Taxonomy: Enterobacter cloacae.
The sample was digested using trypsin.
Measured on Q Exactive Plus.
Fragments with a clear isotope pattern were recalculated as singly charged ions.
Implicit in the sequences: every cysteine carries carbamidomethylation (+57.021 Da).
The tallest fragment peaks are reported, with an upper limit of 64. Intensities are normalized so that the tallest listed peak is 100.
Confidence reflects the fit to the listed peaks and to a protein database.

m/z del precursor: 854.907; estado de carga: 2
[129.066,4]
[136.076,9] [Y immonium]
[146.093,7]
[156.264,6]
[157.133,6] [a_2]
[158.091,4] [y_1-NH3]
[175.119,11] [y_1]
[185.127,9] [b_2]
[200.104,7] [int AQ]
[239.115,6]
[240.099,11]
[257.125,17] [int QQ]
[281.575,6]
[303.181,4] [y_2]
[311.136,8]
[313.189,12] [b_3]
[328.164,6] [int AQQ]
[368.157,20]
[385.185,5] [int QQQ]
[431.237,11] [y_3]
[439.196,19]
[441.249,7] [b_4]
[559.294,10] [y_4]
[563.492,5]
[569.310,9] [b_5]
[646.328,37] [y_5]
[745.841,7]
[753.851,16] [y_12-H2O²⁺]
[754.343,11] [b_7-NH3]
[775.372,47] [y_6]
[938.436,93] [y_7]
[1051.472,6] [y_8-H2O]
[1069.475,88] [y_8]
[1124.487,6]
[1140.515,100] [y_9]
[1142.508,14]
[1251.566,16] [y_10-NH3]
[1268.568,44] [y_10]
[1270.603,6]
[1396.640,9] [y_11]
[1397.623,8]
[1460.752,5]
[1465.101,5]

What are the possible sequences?
1. LAQQQAMYESQQQR - 99%